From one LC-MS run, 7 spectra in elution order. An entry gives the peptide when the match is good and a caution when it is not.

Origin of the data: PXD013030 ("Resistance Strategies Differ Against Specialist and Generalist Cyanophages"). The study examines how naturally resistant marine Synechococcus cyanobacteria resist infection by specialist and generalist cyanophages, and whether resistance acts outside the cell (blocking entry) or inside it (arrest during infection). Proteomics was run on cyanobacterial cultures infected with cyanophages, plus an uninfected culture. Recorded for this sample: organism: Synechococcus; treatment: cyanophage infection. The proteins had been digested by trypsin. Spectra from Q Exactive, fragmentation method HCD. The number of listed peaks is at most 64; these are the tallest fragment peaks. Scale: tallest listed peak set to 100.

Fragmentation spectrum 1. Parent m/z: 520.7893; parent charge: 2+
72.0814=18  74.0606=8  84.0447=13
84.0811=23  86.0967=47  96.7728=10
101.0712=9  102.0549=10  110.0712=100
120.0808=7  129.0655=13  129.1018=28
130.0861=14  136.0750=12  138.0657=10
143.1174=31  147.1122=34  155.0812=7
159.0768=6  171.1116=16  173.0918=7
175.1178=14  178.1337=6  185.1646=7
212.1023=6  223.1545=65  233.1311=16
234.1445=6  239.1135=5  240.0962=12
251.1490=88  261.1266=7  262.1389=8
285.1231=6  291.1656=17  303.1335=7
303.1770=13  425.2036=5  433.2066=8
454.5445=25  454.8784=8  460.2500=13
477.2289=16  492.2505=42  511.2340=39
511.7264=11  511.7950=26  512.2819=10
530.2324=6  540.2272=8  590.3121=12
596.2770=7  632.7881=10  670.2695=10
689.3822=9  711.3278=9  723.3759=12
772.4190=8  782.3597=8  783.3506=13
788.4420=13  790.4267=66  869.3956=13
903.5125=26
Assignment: HLTVIGEGSK (prob. 99%)
Elemental formula: C45H77N13O15
Order taken from the database: G6-E7
Assignments:
72.0814=18 [immonium V]  74.0606=8 [immonium T]  84.0447=13 [immonium E-18]
84.0811=23 [immonium K-17]  86.0967=47 [immonium L/I]  96.7728=10 [unassigned]
101.0712=9 [unassigned]  102.0549=10 [immonium E]  110.0712=100 [immonium H]
120.0808=7 [unassigned]  129.0655=13 [unassigned]  129.1018=28 [y1-18]
130.0861=14 [y1-17]  136.0750=12 [unassigned]  138.0657=10 [unassigned]
143.1174=31 [internal IG-28]  147.1122=34 [y1]  155.0812=7 [unassigned]
159.0768=6 [unassigned]  171.1116=16 [internal IG]  173.0918=7 [unassigned]
175.1178=14 [unassigned]  178.1337=6 [unassigned]  185.1646=7 [unassigned]
212.1023=6 [unassigned]  223.1545=65 [a2]  233.1311=16 [unassigned]
234.1445=6 [y2]  239.1135=5 [unassigned]  240.0962=12 [unassigned]
251.1490=88 [b2]  261.1266=7 [unassigned]  262.1389=8 [unassigned]
285.1231=6 [unassigned]  291.1656=17 [y3]  303.1335=7 [unassigned]
303.1770=13 [unassigned]  425.2036=5 [unassigned]  433.2066=8 [unassigned]
454.5445=25 [unassigned]  454.8784=8 [unassigned]  460.2500=13 [unassigned]
477.2289=16 [y5]  492.2505=42 [unassigned]  511.2340=39 [unassigned]
511.7264=11 [unassigned]  511.7950=26 [unassigned]  512.2819=10 [unassigned]
530.2324=6 [unassigned]  540.2272=8 [unassigned]  590.3121=12 [y6]
596.2770=7 [unassigned]  632.7881=10 [unassigned]  670.2695=10 [unassigned]
689.3822=9 [y7]  711.3278=9 [unassigned]  723.3759=12 [unassigned]
772.4190=8 [y8-18]  782.3597=8 [unassigned]  783.3506=13 [unassigned]
788.4420=13 [unassigned]  790.4267=66 [y8]  869.3956=13 [unassigned]
903.5125=26 [y9]

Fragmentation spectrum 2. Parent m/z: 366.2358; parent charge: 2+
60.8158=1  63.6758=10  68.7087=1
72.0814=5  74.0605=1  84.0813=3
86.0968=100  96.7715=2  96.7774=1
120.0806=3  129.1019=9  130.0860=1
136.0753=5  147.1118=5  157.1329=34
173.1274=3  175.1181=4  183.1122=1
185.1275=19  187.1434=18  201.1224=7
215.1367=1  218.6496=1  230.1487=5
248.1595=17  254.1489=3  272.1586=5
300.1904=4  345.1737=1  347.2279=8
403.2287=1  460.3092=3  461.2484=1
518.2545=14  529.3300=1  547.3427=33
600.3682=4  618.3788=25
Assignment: LASLVTK (prob. 99%)
Elemental formula: C33H62N8O10
Order taken from the database: none
Assignments:
60.8158=1 [unassigned]  63.6758=10 [unassigned]  68.7087=1 [unassigned]
72.0814=5 [immonium V]  74.0605=1 [immonium T]  84.0813=3 [immonium K-17]
86.0968=100 [immonium L/I]  96.7715=2 [unassigned]  96.7774=1 [unassigned]
120.0806=3 [unassigned]  129.1019=9 [y1-18]  130.0860=1 [y1-17]
136.0753=5 [unassigned]  147.1118=5 [y1]  157.1329=34 [a2]
173.1274=3 [internal SL-28]  175.1181=4 [unassigned]  183.1122=1 [internal SL-18]
185.1275=19 [b2]  187.1434=18 [unassigned]  201.1224=7 [internal SL]
215.1367=1 [unassigned]  218.6496=1 [unassigned]  230.1487=5 [y2-18]
248.1595=17 [y2]  254.1489=3 [b3-18]  272.1586=5 [b3]
300.1904=4 [internal SLV]  345.1737=1 [unassigned]  347.2279=8 [y3]
403.2287=1 [unassigned]  460.3092=3 [y4]  461.2484=1 [unassigned]
518.2545=14 [unassigned]  529.3300=1 [y5-18]  547.3427=33 [y5]
600.3682=4 [y6-18]  618.3788=25 [y6]

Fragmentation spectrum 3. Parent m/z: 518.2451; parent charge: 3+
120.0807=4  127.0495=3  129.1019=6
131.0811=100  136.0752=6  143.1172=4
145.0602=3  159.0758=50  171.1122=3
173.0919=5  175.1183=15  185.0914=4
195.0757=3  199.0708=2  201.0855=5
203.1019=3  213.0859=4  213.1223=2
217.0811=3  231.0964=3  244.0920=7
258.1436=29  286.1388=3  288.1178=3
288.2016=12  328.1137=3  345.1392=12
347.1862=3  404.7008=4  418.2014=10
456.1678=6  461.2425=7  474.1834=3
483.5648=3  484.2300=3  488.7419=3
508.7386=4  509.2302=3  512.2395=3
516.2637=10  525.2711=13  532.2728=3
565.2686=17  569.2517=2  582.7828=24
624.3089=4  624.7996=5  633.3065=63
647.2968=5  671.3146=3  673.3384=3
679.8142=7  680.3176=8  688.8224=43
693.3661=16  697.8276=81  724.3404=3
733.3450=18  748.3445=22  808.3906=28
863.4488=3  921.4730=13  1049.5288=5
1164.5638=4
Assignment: SAETDQIDKFNER (prob. 99%)
Elemental formula: C64H101N19O26
Order taken from the database: N11-E12
Assignments:
120.0807=4 [immonium F]  127.0495=3 [unassigned]  129.1019=6 [unassigned]
131.0811=100 [a2]  136.0752=6 [unassigned]  143.1172=4 [unassigned]
145.0602=3 [unassigned]  159.0758=50 [b2]  171.1122=3 [unassigned]
173.0919=5 [internal AE-28]  175.1183=15 [y1]  185.0914=4 [unassigned]
195.0757=3 [unassigned]  199.0708=2 [internal TD-18]  201.0855=5 [internal AE]
203.1019=3 [internal ET-28]  213.0859=4 [internal ET-18]  213.1223=2 [unassigned]
217.0811=3 [internal TD]  231.0964=3 [internal ET]  244.0920=7 [internal DQ]
258.1436=29 [unassigned]  286.1388=3 [unassigned]  288.1178=3 [b3]
288.2016=12 [unassigned]  328.1137=3 [unassigned]  345.1392=12 [internal TDQ]
347.1862=3 [y5^2]  404.7008=4 [y6^2]  418.2014=10 [y3]
456.1678=6 [unassigned]  461.2425=7 [y7^2]  474.1834=3 [internal ETDQ]
483.5648=3 [unassigned]  484.2300=3 [unassigned]  488.7419=3 [unassigned]
508.7386=4 [unassigned]  509.2302=3 [unassigned]  512.2395=3 [p-18^3]
516.2637=10 [y8-18^2]  525.2711=13 [y8^2]  532.2728=3 [unassigned]
565.2686=17 [y4]  569.2517=2 [unassigned]  582.7828=24 [y9^2]
624.3089=4 [y10-18^2]  624.7996=5 [y10-17^2]  633.3065=63 [y10^2]
647.2968=5 [unassigned]  671.3146=3 [unassigned]  673.3384=3 [unassigned]
679.8142=7 [unassigned]  680.3176=8 [unassigned]  688.8224=43 [y11-18^2]
693.3661=16 [y5]  697.8276=81 [y11^2]  724.3404=3 [y12-18^2]
733.3450=18 [y12^2]  748.3445=22 [unassigned]  808.3906=28 [y6]
863.4488=3 [unassigned]  921.4730=13 [y7]  1049.5288=5 [y8]
1164.5638=4 [y9]

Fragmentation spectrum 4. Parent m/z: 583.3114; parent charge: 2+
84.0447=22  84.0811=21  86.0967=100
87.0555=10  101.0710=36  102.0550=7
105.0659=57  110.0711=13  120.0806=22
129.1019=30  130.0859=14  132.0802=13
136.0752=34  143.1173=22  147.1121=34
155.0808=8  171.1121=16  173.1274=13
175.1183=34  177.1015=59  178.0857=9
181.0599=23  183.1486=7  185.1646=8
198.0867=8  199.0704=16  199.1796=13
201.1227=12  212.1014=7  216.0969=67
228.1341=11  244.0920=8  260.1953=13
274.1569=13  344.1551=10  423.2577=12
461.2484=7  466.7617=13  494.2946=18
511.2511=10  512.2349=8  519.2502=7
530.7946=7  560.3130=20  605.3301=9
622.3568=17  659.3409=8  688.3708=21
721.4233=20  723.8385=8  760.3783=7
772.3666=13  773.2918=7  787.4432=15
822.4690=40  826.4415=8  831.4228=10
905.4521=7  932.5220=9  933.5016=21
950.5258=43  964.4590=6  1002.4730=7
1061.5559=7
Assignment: SQQTVQAYLK (prob. 99%)
Elemental formula: C51H84N14O17
Order taken from the database: S1-Q2
Assignments:
84.0447=22 [immonium Q-17]  84.0811=21 [immonium K-17]  86.0967=100 [immonium L/I]
87.0555=10 [unassigned]  101.0710=36 [immonium Q]  102.0550=7 [unassigned]
105.0659=57 [unassigned]  110.0711=13 [unassigned]  120.0806=22 [unassigned]
129.1019=30 [y1-18]  130.0859=14 [y1-17]  132.0802=13 [unassigned]
136.0752=34 [immonium Y]  143.1173=22 [unassigned]  147.1121=34 [y1]
155.0808=8 [unassigned]  171.1121=16 [unassigned]  173.1274=13 [internal TV-28]
175.1183=34 [unassigned]  177.1015=59 [unassigned]  178.0857=9 [unassigned]
181.0599=23 [unassigned]  183.1486=7 [unassigned]  185.1646=8 [unassigned]
198.0867=8 [b2-18]  199.0704=16 [b2-17]  199.1796=13 [unassigned]
201.1227=12 [internal TV]  212.1014=7 [unassigned]  216.0969=67 [b2]
228.1341=11 [internal VQ]  244.0920=8 [unassigned]  260.1953=13 [y2]
274.1569=13 [unassigned]  344.1551=10 [b3]  423.2577=12 [y3]
461.2484=7 [unassigned]  466.7617=13 [y8-18^2]  494.2946=18 [y4]
511.2511=10 [unassigned]  512.2349=8 [unassigned]  519.2502=7 [unassigned]
530.7946=7 [y9-18^2]  560.3130=20 [unassigned]  605.3301=9 [y5-17]
622.3568=17 [y5]  659.3409=8 [unassigned]  688.3708=21 [unassigned]
721.4233=20 [y6]  723.8385=8 [unassigned]  760.3783=7 [unassigned]
772.3666=13 [unassigned]  773.2918=7 [unassigned]  787.4432=15 [unassigned]
822.4690=40 [y7]  826.4415=8 [unassigned]  831.4228=10 [unassigned]
905.4521=7 [unassigned]  932.5220=9 [y8-18]  933.5016=21 [y8-17]
950.5258=43 [y8]  964.4590=6 [unassigned]  1002.4730=7 [unassigned]
1061.5559=7 [y9-17]

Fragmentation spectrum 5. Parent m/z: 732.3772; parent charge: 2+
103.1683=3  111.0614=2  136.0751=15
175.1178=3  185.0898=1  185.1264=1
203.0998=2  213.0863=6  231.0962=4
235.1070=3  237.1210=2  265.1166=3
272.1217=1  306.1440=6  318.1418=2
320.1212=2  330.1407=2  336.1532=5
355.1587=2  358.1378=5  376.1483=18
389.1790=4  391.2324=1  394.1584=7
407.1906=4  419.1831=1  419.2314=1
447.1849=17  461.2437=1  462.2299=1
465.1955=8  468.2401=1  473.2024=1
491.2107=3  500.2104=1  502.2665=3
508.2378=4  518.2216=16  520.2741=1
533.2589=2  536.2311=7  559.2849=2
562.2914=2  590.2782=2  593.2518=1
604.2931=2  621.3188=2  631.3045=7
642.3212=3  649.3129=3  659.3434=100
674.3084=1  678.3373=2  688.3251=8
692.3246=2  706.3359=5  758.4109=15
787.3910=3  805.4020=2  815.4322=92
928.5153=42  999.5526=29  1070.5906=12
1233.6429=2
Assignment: ETYAALGVPTGSAAR (prob. 99%)
Elemental formula: C63H102N18O22
Order taken from the database: E1-T2, G11-A14
Assignments:
103.1683=3 [unassigned]  111.0614=2 [unassigned]  136.0751=15 [immonium Y]
175.1178=3 [y1]  185.0898=1 [unassigned]  185.1264=1 [internal AL]
203.0998=2 [a2]  213.0863=6 [b2-18]  231.0962=4 [b2]
235.1070=3 [internal YA]  237.1210=2 [internal TY-28]  265.1166=3 [internal TY]
272.1217=1 [unassigned]  306.1440=6 [internal YAA]  318.1418=2 [internal TYA-18]
320.1212=2 [unassigned]  330.1407=2 [unassigned]  336.1532=5 [internal TYA]
355.1587=2 [unassigned]  358.1378=5 [unassigned]  376.1483=18 [b3-18]
389.1790=4 [unassigned]  391.2324=1 [unassigned]  394.1584=7 [b3]
407.1906=4 [internal TYAA]  419.1831=1 [unassigned]  419.2314=1 [unassigned]
447.1849=17 [b4-18]  461.2437=1 [y5]  462.2299=1 [unassigned]
465.1955=8 [b4]  468.2401=1 [unassigned]  473.2024=1 [unassigned]
491.2107=3 [unassigned]  500.2104=1 [unassigned]  502.2665=3 [unassigned]
508.2378=4 [a5]  518.2216=16 [b5-18]  520.2741=1 [unassigned]
533.2589=2 [unassigned]  536.2311=7 [b5]  559.2849=2 [unassigned]
562.2914=2 [y6]  590.2782=2 [unassigned]  593.2518=1 [unassigned]
604.2931=2 [unassigned]  621.3188=2 [a6]  631.3045=7 [b6-18]
642.3212=3 [y7-17]  649.3129=3 [b6]  659.3434=100 [y7]
674.3084=1 [unassigned]  678.3373=2 [a7]  688.3251=8 [b7-18]
692.3246=2 [unassigned]  706.3359=5 [b7]  758.4109=15 [y8]
787.3910=3 [b8-18]  805.4020=2 [b8]  815.4322=92 [y9]
928.5153=42 [y10]  999.5526=29 [y11]  1070.5906=12 [y12]
1233.6429=2 [y13]

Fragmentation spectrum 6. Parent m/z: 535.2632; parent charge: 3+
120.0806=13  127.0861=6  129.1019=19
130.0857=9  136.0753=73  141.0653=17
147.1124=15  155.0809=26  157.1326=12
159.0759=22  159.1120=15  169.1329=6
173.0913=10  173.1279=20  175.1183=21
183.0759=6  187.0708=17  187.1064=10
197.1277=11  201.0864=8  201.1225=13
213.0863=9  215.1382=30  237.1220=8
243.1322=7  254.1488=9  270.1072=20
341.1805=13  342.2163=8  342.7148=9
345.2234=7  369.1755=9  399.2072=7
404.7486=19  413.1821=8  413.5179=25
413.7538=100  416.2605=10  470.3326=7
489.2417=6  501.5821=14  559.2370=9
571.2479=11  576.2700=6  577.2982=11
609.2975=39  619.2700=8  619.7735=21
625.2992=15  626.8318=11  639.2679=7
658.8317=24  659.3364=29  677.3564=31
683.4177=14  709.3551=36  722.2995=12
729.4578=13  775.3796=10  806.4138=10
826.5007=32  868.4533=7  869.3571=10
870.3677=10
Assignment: GETVERPPVWM[+15.9949]MR (prob. 55%); or GETVERPPVWMM[+15.9949]R (prob. 35%)
Localization is not certain.
Assignments for the leading candidate:
120.0806=13 [unassigned]  127.0861=6 [unassigned]  129.1019=19 [unassigned]
130.0857=9 [unassigned]  136.0753=73 [unassigned]  141.0653=17 [unassigned]
147.1124=15 [unassigned]  155.0809=26 [unassigned]  157.1326=12 [unassigned]
159.0759=22 [a2]  159.1120=15 [unassigned]  169.1329=6 [unassigned]
173.0913=10 [unassigned]  173.1279=20 [unassigned]  175.1183=21 [y1]
183.0759=6 [unassigned]  187.0708=17 [b2]  187.1064=10 [unassigned]
197.1277=11 [unassigned]  201.0864=8 [unassigned]  201.1225=13 [unassigned]
213.0863=9 [unassigned]  215.1382=30 [unassigned]  237.1220=8 [unassigned]
243.1322=7 [unassigned]  254.1488=9 [unassigned]  270.1072=20 [b3-18]
341.1805=13 [unassigned]  342.2163=8 [unassigned]  342.7148=9 [unassigned]
345.2234=7 [unassigned]  369.1755=9 [b4-18]  399.2072=7 [unassigned]
404.7486=19 [unassigned]  413.1821=8 [unassigned]  413.5179=25 [unassigned]
413.7538=100 [unassigned]  416.2605=10 [unassigned]  470.3326=7 [unassigned]
489.2417=6 [unassigned]  501.5821=14 [unassigned]  559.2370=9 [unassigned]
571.2479=11 [unassigned]  576.2700=6 [unassigned]  577.2982=11 [y9-64^2]
609.2975=39 [y9^2]  619.2700=8 [unassigned]  619.7735=21 [unassigned]
625.2992=15 [unassigned]  626.8318=11 [y10-64^2]  639.2679=7 [y4]
658.8317=24 [y10^2]  659.3364=29 [y10^2+i]  677.3564=31 [y11-64^2]
683.4177=14 [unassigned]  709.3551=36 [y11^2]  722.2995=12 [unassigned]
729.4578=13 [unassigned]  775.3796=10 [unassigned]  806.4138=10 [unassigned]
826.5007=32 [unassigned]  868.4533=7 [unassigned]  869.3571=10 [unassigned]
870.3677=10 [unassigned]

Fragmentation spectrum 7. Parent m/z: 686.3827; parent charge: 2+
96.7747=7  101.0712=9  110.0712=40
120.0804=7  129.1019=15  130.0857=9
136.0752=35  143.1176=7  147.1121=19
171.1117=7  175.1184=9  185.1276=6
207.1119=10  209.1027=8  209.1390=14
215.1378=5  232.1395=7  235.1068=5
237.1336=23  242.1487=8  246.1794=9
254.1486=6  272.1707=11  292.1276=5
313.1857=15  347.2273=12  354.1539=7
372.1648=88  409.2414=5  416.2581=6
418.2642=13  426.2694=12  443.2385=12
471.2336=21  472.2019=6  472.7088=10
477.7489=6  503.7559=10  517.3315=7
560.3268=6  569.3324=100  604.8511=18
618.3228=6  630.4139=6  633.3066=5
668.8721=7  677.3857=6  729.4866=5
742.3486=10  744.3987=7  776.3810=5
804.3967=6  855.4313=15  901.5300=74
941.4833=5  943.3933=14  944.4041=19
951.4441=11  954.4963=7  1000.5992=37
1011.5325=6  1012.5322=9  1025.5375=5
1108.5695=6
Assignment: YAHVGDVIVATVK (prob. 99%)
Elemental formula: C63H102N16O18
Order taken from the database: G5-D6
Assignments:
96.7747=7 [unassigned]  101.0712=9 [unassigned]  110.0712=40 [immonium H]
120.0804=7 [unassigned]  129.1019=15 [y1-18]  130.0857=9 [y1-17]
136.0752=35 [immonium Y]  143.1176=7 [internal VA-28]  147.1121=19 [y1]
171.1117=7 [internal VA]  175.1184=9 [unassigned]  185.1276=6 [unassigned]
207.1119=10 [a2]  209.1027=8 [internal AH]  209.1390=14 [internal HV-28]
215.1378=5 [unassigned]  232.1395=7 [unassigned]  235.1068=5 [b2]
237.1336=23 [internal HV]  242.1487=8 [unassigned]  246.1794=9 [y2]
254.1486=6 [unassigned]  272.1707=11 [unassigned]  292.1276=5 [unassigned]
313.1857=15 [unassigned]  347.2273=12 [y3]  354.1539=7 [b3-18]
372.1648=88 [b3]  409.2414=5 [unassigned]  416.2581=6 [unassigned]
418.2642=13 [y4]  426.2694=12 [unassigned]  443.2385=12 [a4]
471.2336=21 [b4]  472.2019=6 [unassigned]  472.7088=10 [unassigned]
477.7489=6 [b9^2]  503.7559=10 [unassigned]  517.3315=7 [y5]
560.3268=6 [y11-18^2]  569.3324=100 [y11^2]  604.8511=18 [y12^2]
618.3228=6 [unassigned]  630.4139=6 [y6]  633.3066=5 [unassigned]
668.8721=7 [unassigned]  677.3857=6 [unassigned]  729.4866=5 [y7]
742.3486=10 [b7]  744.3987=7 [unassigned]  776.3810=5 [unassigned]
804.3967=6 [unassigned]  855.4313=15 [b8]  901.5300=74 [y9]
941.4833=5 [unassigned]  943.3933=14 [unassigned]  944.4041=19 [unassigned]
951.4441=11 [unassigned]  954.4963=7 [b9]  1000.5992=37 [y10]
1011.5325=6 [unassigned]  1012.5322=9 [unassigned]  1025.5375=5 [b10]
1108.5695=6 [b11-18]